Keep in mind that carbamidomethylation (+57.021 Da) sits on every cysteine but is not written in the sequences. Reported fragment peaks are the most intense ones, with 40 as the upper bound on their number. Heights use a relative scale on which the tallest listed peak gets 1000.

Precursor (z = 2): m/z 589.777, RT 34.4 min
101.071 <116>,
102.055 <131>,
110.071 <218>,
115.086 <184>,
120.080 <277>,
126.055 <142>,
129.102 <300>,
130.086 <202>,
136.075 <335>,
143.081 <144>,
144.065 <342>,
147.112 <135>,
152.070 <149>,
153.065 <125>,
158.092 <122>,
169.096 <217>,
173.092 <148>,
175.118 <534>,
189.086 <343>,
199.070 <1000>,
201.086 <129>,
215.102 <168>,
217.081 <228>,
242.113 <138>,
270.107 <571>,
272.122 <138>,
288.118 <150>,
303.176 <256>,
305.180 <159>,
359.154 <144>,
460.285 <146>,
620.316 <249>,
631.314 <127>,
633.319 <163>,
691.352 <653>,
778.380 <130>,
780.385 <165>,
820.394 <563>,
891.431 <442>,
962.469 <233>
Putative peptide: DTAAEACTAIR (confident)
Modified residues: only the fixed ones
Monoisotopic mass: 1177.5397 Da
Protein: BMA-SELD-1, isoform c (bma-seld-1, A0A0K0JNN8)
Protein positions: 139-149
Protein's organism: Brugia malayi
Order not shown by the fragments: D1-T2, T8-I10
Marked peaks: 102.06 [Imm-E]; 115.09 [AA-CO internal]; 143.08 [AA internal]; 158.09 [y1-NH3+]; 173.09 [TA internal]; 175.12 [y1+]; 189.09 [a2+]; 199.07 [b2-H2O+]; 201.09 [AE internal]; 217.08 [b2+]; 270.11 [b3-H2O+]; 272.12 [AAE internal]; 288.12 [b3+]; 359.15 [b4+]; 460.29 [y4+]; 620.32 [y5+]; 691.35 [y6+]; 820.39 [y7+]; 891.43 [y8+]; 962.47 [y9+]

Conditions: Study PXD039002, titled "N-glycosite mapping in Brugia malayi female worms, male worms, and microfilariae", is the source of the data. The sample was prepared from Brugia malayi. The proteins were cleaved with trypsin. How were the spectra acquired? On Q Exactive, using HCD.